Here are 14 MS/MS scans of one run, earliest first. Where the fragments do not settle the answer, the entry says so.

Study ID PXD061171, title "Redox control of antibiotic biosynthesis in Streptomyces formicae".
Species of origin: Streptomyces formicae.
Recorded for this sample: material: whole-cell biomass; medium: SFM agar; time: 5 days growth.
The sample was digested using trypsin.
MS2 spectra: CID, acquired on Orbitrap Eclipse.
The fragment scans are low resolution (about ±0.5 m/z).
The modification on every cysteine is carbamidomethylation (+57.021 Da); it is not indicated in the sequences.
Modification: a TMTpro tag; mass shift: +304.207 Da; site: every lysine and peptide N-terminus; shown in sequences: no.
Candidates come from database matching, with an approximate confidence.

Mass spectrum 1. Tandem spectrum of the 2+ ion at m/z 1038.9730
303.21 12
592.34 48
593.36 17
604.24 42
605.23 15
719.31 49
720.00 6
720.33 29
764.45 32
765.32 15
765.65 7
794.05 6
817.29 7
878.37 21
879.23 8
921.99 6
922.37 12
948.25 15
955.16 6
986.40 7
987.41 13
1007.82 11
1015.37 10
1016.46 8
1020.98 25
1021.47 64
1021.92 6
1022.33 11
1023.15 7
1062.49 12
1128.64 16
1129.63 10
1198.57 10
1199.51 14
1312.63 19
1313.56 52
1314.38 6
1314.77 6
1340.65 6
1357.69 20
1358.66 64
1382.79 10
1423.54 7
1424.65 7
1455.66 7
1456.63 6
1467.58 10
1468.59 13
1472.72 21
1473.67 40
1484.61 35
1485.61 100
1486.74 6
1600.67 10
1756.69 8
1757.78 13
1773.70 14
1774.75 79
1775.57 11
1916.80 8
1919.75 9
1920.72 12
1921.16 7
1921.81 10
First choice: ATN(deam)GDNHLGGDDWDQR with an M+1 precursor 90%
Intensity explained: 41% | Organism: Streptomyces formicae | Neutral mass: 2075.931 Da (M+1 peak) | Stretches of unproven order: A1-N3, G4-D5, G9-D11, W13-D14, Q15-R16
Identified fragments: 303.21 is y2; 592.34 is b3; 593.36 is b3 13C; 604.24 is y4; 605.23 is y4 13C; 719.31 is y5; 764.45 is b5; 765.32 is b5 13C; 817.29 is y6-NH3; 878.37 is b6; 879.23 is b6 13C; 948.25 is y8; 987.41 is a7; 1015.37 is b7; 1016.46 is b7 13C; 1128.64 is b8; 1129.63 is b8 13C; 1198.57 is y10; 1312.63 is y11; 1340.65 is b11-NH3; 1357.69 is b11; 1455.66 is b12-NH3; 1456.63 is b12-NH3 13C; 1467.58 is y13-NH3; 1472.72 is b12; 1484.61 is y13; 1756.69 is b14-NH3; 1773.70 is b14

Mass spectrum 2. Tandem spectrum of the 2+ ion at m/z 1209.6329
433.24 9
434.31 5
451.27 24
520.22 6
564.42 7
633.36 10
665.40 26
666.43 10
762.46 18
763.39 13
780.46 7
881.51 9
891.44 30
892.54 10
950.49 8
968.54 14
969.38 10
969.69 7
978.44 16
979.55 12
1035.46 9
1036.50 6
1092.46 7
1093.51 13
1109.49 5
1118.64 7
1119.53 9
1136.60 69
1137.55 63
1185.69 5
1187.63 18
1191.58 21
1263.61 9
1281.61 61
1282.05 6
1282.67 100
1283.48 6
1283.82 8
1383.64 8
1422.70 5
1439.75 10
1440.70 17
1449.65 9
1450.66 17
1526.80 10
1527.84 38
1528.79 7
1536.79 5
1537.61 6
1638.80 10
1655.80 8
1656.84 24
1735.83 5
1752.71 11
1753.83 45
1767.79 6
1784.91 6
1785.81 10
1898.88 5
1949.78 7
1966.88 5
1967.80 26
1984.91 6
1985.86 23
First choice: QSLEESGTPSESTDTLK with an M+1 precursor 99%
Intensity explained: 50% | Organism: Streptomyces formicae | Neutral mass: 2417.251 Da (M+1 peak) | Stretches of unproven order: P9-E11
Identified fragments: 433.24 is b1; 451.27 is y1; 520.22 is b2; 564.42 is y2; 633.36 is b3; 665.40 is y3; 666.43 is y3 13C; 762.46 is b4 or y4-H2O; 780.46 is y4; 881.51 is y5; 891.44 is b5; 892.54 is b5 13C; 968.54 is y6; 969.38 is y6 13C; 978.44 is b6; 979.55 is b6 13C; 1035.46 is b7; 1036.50 is b7 13C; 1118.64 is b8-H2O; 1119.53 is b8-NH3; 1136.60 is b8; 1263.61 is y9-H2O; 1281.61 is y9; 1422.70 is y11-NH3; 1439.75 is y11; 1449.65 is b11; 1526.80 is y12; 1536.79 is b12; 1537.61 is b12 13C; 1638.80 is y13-NH3; 1655.80 is y13; 1735.83 is b14-NH3; 1752.71 is b14; 1767.79 is y14-NH3; 1784.91 is y14; 1949.78 is b16-NH3; 1966.88 is b16; 1984.91 is y16

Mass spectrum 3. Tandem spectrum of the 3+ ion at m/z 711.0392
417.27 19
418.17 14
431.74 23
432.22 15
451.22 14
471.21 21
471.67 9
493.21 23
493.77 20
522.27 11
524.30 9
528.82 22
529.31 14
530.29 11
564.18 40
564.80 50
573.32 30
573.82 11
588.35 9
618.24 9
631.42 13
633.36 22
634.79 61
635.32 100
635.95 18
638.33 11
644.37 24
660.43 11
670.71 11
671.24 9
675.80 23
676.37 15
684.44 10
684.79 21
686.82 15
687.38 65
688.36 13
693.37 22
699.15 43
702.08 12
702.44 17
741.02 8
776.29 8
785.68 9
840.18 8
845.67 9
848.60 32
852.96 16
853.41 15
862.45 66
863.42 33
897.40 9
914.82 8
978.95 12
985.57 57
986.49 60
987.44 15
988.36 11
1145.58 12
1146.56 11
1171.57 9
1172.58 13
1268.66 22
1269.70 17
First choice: AEQAGTPDAPDAATIIER with an M+1 precursor 99%
Intensity explained: 44% | Organism: Streptomyces formicae | Neutral mass: 2130.096 Da (M+1 peak) | Stretches of unproven order: A1-Q3, A4-T6, P10-A12, T14-I15, I16-R18
Identified fragments: 417.27 is y3; 493.21 is y9++; 528.82 is y10++; 573.32 is b9++; 631.42 is y5; 633.36 is b3; 635.32 is y12++; 676.37 is a4 or y13-H2O++; 684.44 is y6-H2O; 687.38 is b4-NH3; 688.36 is b4-NH3 13C; 702.44 is y6; 848.60 is b15-H2O++; 862.45 is b6; 863.42 is b6 13C; 985.57 is y9; 1145.58 is b9; 1171.57 is y11; 1268.66 is y12; 1269.70 is y12 13C

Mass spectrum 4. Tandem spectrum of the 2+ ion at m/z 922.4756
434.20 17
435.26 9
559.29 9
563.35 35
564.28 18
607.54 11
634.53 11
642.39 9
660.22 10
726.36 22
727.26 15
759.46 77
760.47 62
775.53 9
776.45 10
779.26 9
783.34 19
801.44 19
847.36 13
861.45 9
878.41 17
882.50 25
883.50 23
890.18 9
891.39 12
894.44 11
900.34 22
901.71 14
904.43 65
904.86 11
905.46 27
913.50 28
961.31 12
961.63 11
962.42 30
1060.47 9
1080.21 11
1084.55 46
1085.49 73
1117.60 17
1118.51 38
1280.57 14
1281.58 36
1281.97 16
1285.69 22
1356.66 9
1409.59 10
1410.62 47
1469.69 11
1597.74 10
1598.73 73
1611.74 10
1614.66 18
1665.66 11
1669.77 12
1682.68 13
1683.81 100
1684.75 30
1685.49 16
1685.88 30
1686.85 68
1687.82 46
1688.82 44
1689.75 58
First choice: EEYGVSDTVALEAR with an M+1 precursor 99%
Intensity explained: 20% | Neutral mass: 1842.937 Da (M+1 peak) | Stretches of unproven order: S6-D7, T8-E12, A13-R14
Identified fragments: 434.20 is b1; 559.29 is y5 or y11++; 563.35 is b2; 726.36 is b3; 759.46 is y7; 783.34 is b4; 882.50 is b5; 961.63 is y9; 1060.47 is y10; 1084.55 is b7; 1117.60 is y11; 1280.57 is y12; 1409.59 is y13; 1597.74 is b12

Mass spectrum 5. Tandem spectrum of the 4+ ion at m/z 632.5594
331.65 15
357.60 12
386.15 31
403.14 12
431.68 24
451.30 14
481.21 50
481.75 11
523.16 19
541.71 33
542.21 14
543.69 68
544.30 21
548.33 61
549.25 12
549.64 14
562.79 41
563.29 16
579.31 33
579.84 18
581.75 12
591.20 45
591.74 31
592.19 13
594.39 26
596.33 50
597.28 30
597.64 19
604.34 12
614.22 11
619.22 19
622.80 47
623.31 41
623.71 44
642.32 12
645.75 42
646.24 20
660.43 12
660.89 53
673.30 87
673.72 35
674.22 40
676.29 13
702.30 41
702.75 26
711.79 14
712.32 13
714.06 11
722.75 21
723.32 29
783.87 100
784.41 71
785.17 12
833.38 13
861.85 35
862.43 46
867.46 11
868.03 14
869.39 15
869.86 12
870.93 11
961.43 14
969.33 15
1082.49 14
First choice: DAGPCGVYLVVDDVDAHHQR 75%
Neutral mass: 2526.208 Da
Identified fragments: 523.16 is y13+++; 548.33 is b3; 549.25 is b3 13C; 596.33 is y10++; 645.75 is y11++; 660.89 is y17+++; 702.30 is y12++; 783.87 is y13++; 833.38 is b13++ or y14++; 861.85 is y15++; 862.43 is y7 or b6; 961.43 is b7

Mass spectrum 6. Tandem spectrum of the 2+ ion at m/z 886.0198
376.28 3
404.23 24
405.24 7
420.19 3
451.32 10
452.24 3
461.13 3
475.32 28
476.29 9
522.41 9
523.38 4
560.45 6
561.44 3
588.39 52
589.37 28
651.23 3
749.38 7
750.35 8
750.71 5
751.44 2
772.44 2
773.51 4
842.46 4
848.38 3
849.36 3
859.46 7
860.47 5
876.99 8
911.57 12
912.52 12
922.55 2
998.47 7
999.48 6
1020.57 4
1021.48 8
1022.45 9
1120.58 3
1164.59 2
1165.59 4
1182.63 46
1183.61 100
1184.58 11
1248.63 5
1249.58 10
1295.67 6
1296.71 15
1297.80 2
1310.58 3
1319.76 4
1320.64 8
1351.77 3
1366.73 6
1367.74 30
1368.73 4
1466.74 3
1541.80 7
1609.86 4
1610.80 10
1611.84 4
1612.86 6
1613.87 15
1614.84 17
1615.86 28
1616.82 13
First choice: VALPSSPYEAK with an M+1 precursor 99%
Intensity explained: 39% | Organism: Streptomyces formicae | Neutral mass: 1770.025 Da (M+1 peak) | Stretches of unproven order: P4-S5, P7-E9
Identified fragments: 376.28 is a1; 404.23 is b1; 405.24 is b1 13C; 451.32 is y1; 452.24 is y1 13C; 475.32 is b2; 476.29 is b2 13C; 522.41 is y2; 523.38 is y2 13C; 560.45 is a3; 588.39 is b3; 772.44 is b5; 842.46 is b6-NH3; 859.46 is b6; 911.57 is y5; 998.47 is y6; 999.48 is y6 13C; 1164.59 is y8-H2O; 1165.59 is y8-NH3; 1182.63 is y8; 1248.63 is b9; 1295.67 is y9; 1319.76 is b10; 1366.73 is y10

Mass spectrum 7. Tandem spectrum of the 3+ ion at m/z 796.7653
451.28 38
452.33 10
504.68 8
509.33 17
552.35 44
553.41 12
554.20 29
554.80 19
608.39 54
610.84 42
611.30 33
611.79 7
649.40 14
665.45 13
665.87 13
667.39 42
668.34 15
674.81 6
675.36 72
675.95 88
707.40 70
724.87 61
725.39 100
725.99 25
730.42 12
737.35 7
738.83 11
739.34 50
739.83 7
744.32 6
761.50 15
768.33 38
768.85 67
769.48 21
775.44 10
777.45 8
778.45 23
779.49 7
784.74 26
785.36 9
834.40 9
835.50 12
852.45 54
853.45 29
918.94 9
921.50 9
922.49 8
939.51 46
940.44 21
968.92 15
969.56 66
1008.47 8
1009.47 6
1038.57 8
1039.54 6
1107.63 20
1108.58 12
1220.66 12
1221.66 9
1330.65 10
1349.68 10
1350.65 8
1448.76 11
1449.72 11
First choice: LSGSTEEVLEVSGQDTK with an M+1 precursor 99%
Intensity explained: 54% | Organism: Streptomyces formicae | Neutral mass: 2387.274 Da (M+1 peak) | Stretches of unproven order: L1-S4, T5-E7, G13-Q14
Identified fragments: 451.28 is y1; 452.33 is y1 13C; 552.35 is y2; 553.41 is y2 13C; 554.20 is b8++; 610.84 is b9++; 649.40 is b4; 667.39 is y3; 668.34 is y3 13C; 675.36 is b10++; 725.39 is b11++; 768.85 is b12++; 777.45 is y4-H2O; 778.45 is y4-NH3; 779.49 is y4-NH3 13C; 834.40 is y5-H2O; 835.50 is y5-NH3; 852.45 is y5; 853.45 is y5 13C; 918.94 is b15++; 921.50 is y6-H2O; 939.51 is y6; 940.44 is y6 13C; 968.92 is b16++; 1008.47 is b7; 1009.47 is b7 13C; 1038.57 is y7; 1039.54 is y7 13C; 1107.63 is b8; 1108.58 is b8 13C; 1220.66 is b9; 1221.66 is b9 13C; 1349.68 is b10; 1350.65 is b10 13C; 1448.76 is b11; 1449.72 is b11 13C

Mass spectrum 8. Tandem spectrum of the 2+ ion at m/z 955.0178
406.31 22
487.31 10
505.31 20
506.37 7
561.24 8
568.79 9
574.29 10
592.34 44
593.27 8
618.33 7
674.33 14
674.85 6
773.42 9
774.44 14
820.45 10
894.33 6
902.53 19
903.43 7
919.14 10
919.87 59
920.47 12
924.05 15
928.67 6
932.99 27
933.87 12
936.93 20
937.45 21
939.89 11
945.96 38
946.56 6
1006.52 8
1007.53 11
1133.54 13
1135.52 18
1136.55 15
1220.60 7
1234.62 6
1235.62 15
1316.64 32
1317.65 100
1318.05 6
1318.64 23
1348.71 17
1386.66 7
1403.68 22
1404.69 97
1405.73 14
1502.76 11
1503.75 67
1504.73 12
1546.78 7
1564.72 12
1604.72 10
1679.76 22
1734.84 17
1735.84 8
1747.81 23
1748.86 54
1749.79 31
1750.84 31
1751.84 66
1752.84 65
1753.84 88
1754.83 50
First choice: TVSPSTEEVLSEVAR with an M+1 precursor 99%
Intensity explained: 24% | Neutral mass: 1908.021 Da (M+1 peak) | Stretches of unproven order: P4-E7, S11-R15
Identified fragments: 406.31 is b1; 487.31 is b2-H2O; 505.31 is b2; 506.37 is b2 13C; 561.24 is y5; 574.29 is b3-H2O; 592.34 is b3; 593.27 is b3 13C; 674.33 is y6; 773.42 is y7; 902.53 is y8; 903.43 is y8 13C; 945.96 is parent-H2O++; 1006.52 is b7; 1135.52 is b8; 1136.55 is b8 13C; 1234.62 is b9; 1316.64 is y12; 1386.66 is y13-NH3; 1403.68 is y13; 1502.76 is y14; 1546.78 is b12-NH3

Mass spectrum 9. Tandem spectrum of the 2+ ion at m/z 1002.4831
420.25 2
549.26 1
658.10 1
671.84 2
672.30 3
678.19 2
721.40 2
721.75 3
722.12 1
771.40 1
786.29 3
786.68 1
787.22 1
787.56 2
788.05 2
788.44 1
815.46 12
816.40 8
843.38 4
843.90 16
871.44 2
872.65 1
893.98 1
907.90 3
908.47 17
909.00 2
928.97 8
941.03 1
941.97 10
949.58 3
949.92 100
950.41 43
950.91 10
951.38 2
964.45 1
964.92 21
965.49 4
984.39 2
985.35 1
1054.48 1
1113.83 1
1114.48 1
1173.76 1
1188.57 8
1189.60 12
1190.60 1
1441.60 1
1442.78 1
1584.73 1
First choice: DEEHPPYGLVEDEIG with an M+1 precursor 90%
Intensity explained: 21% | Organism: Streptomyces formicae | Neutral mass: 2002.952 Da (M+1 peak) | Stretches of unproven order: D1-E3, P5-D12
Identified fragments: 678.19 is b3; 815.46 is b4; 816.40 is b4 13C; 843.90 is b12++; 907.90 is b13++; 964.92 is b14++; 1188.57 is y11

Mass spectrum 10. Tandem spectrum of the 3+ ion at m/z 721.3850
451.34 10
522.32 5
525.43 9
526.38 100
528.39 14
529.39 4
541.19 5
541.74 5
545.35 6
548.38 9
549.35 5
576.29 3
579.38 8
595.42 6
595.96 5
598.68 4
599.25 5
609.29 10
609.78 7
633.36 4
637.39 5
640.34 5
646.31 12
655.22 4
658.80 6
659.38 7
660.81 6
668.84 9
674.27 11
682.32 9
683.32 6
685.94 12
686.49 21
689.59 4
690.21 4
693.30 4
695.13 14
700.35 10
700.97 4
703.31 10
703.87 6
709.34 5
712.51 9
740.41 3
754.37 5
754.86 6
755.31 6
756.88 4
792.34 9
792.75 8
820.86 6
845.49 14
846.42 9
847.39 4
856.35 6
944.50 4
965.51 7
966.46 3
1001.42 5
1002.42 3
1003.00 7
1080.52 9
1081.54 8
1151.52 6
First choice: VVEAFDDHVYHTVIGR with an M+1 precursor 90%
Intensity explained: 15% | Neutral mass: 2161.133 Da (M+1 peak) | Stretches of unproven order: V1-A4, F5-D7, T12-R16
Identified fragments: 545.35 is y5; 609.29 is b8++; 658.80 is b9++; 682.32 is y6; 703.31 is b4; 740.41 is b10++; 845.49 is y7; 846.42 is y7 13C; 944.50 is y8; 1080.52 is b7

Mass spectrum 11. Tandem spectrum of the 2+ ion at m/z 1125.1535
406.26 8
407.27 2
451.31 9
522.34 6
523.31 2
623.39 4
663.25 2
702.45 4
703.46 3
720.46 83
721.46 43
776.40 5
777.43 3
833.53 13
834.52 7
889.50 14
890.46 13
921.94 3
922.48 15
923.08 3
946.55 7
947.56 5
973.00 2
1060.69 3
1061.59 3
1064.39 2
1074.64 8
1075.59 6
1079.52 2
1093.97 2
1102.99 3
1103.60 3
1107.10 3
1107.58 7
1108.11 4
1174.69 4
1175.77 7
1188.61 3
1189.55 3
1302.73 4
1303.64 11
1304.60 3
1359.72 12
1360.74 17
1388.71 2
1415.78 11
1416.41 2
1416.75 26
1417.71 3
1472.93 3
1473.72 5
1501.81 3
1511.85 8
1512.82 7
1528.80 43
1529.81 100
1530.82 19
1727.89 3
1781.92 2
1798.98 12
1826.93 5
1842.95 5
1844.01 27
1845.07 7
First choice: TPCLLGQNN(deam)LLPTAK 30%; or TPCLLGQN(deam)NLLPTAK 30%; or TPCLLGQ(deam)NNLLPTAK 20%; or TPCLLGQNNLLPTAK with an M+1 precursor 10%
Organism: Streptomyces formicae | Neutral mass: 2248.292 Da
Identified fragments, assuming the first: 406.26 is b1; 407.27 is b1 13C; 451.31 is y1; 522.34 is y2; 523.31 is y2 13C; 623.39 is y3; 663.25 is b3; 702.45 is y4-H2O; 720.46 is y4; 721.46 is y4 13C; 776.40 is b4; 833.53 is y5; 834.52 is y5 13C; 889.50 is b5; 922.48 is y14++; 1061.59 is y7; 1074.64 is b7; 1075.59 is b7 13C; 1175.77 is y8; 1188.61 is b8; 1189.55 is b8 13C; 1303.64 is b9; 1304.60 is b9 13C; 1360.74 is y10; 1388.71 is a10; 1416.75 is b10; 1417.71 is b10 13C; 1473.72 is y11; 1501.81 is a11; 1511.85 is b11-H2O; 1529.81 is b11; 1530.82 is b11 13C; 1727.89 is b13; 1781.92 is b14-NH3; 1798.98 is b14; 1826.93 is y14-NH3; 1844.01 is y14; 1845.07 is y14 13C

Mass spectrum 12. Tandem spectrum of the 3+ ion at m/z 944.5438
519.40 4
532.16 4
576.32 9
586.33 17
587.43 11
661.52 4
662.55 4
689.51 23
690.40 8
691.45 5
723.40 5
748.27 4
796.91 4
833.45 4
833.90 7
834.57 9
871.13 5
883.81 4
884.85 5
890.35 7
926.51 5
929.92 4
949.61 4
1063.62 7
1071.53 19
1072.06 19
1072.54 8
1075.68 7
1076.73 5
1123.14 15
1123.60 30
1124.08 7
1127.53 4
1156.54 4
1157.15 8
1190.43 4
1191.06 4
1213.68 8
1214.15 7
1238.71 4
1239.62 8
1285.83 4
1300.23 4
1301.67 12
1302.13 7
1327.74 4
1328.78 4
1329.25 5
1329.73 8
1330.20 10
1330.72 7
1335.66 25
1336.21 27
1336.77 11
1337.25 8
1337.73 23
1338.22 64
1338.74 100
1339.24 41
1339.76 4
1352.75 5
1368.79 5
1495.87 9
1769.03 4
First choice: TLGLPYLTTAQQ(deam)YGKPLNSR with an M+1 precursor 45%; or TLGLPYLTTAQ(deam)QYGKPLNSR with an M+1 precursor 30%; or TLGLPYLTTAQQYGKPLNSR with an M+2 precursor 15%
Organism: Streptomyces formicae | Neutral mass: 2830.610 Da (M+1 peak)
Identified fragments, assuming the first: 519.40 is b2; 576.32 is b3; 586.33 is y5; 661.52 is a4; 689.51 is b4; 690.40 is b4 13C; 723.40 is b11-H2O++; 796.91 is b12++; 834.57 is y12++; 949.61 is b6; 1072.06 is y16++; 1075.68 is y7; 1076.73 is y7 13C; 1123.60 is b15++; 1238.71 is y8; 1335.66 is b10; 1495.87 is y10; 1769.03 is y13

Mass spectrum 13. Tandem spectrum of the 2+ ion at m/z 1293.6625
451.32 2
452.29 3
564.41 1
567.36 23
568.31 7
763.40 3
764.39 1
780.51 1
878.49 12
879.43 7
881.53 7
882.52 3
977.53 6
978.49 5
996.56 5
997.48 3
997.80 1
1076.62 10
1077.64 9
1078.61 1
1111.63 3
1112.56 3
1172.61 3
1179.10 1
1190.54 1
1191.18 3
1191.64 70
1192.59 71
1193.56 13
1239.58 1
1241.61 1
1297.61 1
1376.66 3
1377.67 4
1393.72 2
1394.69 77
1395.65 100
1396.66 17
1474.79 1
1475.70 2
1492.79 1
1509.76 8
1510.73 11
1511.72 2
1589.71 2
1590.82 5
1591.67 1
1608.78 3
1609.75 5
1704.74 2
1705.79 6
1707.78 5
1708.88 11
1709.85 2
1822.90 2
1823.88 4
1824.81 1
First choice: FDPVDVVDPGEDDTSELK with an M+1 precursor 99%
Intensity explained: 51% | Organism: Streptomyces formicae | Neutral mass: 2585.310 Da (M+1 peak) | Stretches of unproven order: P3-V4, P9-E11, S15-E16
Identified fragments: 451.32 is y1; 452.29 is b1; 564.41 is y2; 567.36 is b2; 568.31 is b2 13C; 763.40 is b4; 764.39 is b4 13C; 780.51 is y4; 878.49 is b5; 879.43 is b5 13C; 881.53 is y5; 882.52 is y5 13C; 977.53 is b6; 996.56 is y6; 997.48 is y6 13C; 1076.62 is b7; 1077.64 is b7 13C; 1111.63 is y7; 1112.56 is y7 13C; 1191.64 is b8; 1376.66 is y10-H2O; 1377.67 is y10-NH3; 1394.69 is y10; 1474.79 is b11; 1509.76 is y11; 1590.82 is y12-H2O; 1591.67 is y12-H2O 13C; 1608.78 is y12; 1707.78 is y13

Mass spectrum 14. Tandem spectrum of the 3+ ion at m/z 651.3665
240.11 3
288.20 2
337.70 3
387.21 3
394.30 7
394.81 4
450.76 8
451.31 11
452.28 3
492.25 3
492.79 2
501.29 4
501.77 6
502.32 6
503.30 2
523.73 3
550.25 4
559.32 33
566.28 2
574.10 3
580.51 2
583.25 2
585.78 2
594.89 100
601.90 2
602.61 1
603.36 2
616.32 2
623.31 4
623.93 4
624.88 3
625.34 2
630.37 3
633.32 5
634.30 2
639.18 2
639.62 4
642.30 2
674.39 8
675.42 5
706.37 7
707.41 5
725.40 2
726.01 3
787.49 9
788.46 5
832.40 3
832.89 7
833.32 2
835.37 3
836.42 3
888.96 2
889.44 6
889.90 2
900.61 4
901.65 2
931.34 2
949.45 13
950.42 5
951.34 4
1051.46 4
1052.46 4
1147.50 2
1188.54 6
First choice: GQLAILTDEGFDVLR with an M+1 precursor 90%
Intensity explained: 29% | Organism: Streptomyces formicae | Neutral mass: 1951.078 Da (M+1 peak) | Stretches of unproven order: G1-L3, G10-F11
Identified fragments: 288.20 is y2; 387.21 is y3; 501.29 is b7++; 502.32 is y4; 503.30 is y4 13C; 559.32 is b8++; 603.36 is b3; 623.31 is b9++; 674.39 is b4; 675.42 is b4 13C; 706.37 is y6; 787.49 is b5; 788.46 is b5 13C; 832.40 is b13++; 835.37 is y7; 888.96 is b14++; 900.61 is b6; 901.65 is b6 13C; 1051.46 is y9